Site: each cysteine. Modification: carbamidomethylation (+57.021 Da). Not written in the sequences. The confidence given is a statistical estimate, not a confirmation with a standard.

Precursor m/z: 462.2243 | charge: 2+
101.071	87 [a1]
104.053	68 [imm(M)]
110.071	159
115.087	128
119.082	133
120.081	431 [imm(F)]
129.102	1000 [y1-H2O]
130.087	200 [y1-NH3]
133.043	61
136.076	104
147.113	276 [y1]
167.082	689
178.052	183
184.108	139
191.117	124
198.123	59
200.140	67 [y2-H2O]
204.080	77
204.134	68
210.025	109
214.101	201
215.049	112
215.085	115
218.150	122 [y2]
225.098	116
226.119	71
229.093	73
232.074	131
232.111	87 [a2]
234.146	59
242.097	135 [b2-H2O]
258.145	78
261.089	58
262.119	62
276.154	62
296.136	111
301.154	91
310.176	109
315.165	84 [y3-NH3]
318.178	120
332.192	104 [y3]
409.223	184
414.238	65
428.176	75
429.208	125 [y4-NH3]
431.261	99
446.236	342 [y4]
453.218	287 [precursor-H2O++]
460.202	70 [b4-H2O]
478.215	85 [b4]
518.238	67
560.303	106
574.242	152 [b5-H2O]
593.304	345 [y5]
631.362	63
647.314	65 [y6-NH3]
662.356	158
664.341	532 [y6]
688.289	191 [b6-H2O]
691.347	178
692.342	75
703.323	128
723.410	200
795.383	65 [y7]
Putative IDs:
#1 QMAFNNAK, 99%
PTMs: none | Theoretical neutral mass: 922.4331 Da | Matched intensity: 50% | Bonds covered: 7 of 7 | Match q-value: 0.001 | Order taken from the database: none

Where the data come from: Digested with trypsin. How were the spectra acquired? On Q Exactive, using HCD.